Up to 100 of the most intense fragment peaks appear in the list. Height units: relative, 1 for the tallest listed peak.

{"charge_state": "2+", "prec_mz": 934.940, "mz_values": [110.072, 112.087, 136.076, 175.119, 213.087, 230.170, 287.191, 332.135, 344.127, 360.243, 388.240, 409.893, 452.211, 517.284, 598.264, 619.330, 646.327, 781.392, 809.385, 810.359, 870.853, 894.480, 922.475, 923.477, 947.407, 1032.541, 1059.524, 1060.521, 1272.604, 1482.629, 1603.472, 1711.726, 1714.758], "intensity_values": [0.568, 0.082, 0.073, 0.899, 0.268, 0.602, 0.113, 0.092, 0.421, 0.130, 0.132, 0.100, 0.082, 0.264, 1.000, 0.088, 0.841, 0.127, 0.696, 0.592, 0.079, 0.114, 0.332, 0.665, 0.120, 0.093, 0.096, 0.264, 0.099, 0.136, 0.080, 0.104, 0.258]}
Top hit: [+229.1629]-GTEEYLHPDMYER
Estimated confidence: high, 99%
Runners-up: n/a
Molecular formula: C79[13C]4H122N19[15N]O27S | Theoretical neutral mass: 1867.8614 Da | Matched intensity: 78% | Backbone bonds with an ion: 9 of 12 | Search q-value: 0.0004 | Specificity: one end was not made by the enzyme
Annotation: immonium H = 110.072, immonium R-NH3 = 112.087, immonium Y = 136.076, y1 = 175.119, internal PD = 213.087, intact tag = 230.170, b1 = 287.191, internal PDM = 344.127, a2 = 360.243, b2 = 388.240, b3 = 517.284, y4 = 598.264, b4 = 646.327, a5 = 781.392, b5 = 809.385, y6 = 810.359, a6 = 894.480, b6 = 922.475, y7 = 947.407, b7 = 1059.524

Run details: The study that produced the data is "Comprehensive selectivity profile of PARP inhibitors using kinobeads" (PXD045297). The biological material was derived from Homo sapiens. The proteins underwent trypsin digestion.